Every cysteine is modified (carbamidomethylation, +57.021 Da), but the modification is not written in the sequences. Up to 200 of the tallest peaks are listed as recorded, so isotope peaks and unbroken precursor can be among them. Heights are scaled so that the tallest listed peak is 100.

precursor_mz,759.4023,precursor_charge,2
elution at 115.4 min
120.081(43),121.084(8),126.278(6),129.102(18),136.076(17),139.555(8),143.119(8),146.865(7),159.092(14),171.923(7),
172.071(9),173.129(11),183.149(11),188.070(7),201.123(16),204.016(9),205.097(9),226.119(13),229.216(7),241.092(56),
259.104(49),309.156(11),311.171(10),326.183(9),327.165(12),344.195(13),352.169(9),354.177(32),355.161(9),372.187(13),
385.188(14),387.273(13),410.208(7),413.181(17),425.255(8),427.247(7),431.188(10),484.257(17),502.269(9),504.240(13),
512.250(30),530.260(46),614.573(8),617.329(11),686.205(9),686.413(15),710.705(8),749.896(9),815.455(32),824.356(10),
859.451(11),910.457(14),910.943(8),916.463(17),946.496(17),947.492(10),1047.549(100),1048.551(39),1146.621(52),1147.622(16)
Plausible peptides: {"GNSIVTMEALDRVL": "99%"}
Theoretical neutral mass: 1516.7919 Da
Precursor error: -1.2 ppm
Matched intensity: 49%
Precursor neutral mass: 1516.790 Da
Residues whose order the peaks leave open: G1-N2, A9-D11, R12-L14
Assignments: 1047.549 (y9), 241.092 (b3-H2O), 1146.621 (y10), 259.104 (b3), 1048.551 (y9 iso1), 354.177 (b4-H2O), 815.455 (y7), 946.496 (y8), 201.123 (internal-SI), 1147.622 (y10 iso1), 686.413 (y6), 344.195 (a4), 372.187 (b4), 387.273 (y3), 173.129 (internal-SI-CO), 947.492 (y8 iso1), 355.161 (b4-NH3), 172.071 (b2)

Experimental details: Taxon: Nematostella vectensis. Protease used: trypsin. Fragmentation by HCD; spectra measured on Q Exactive.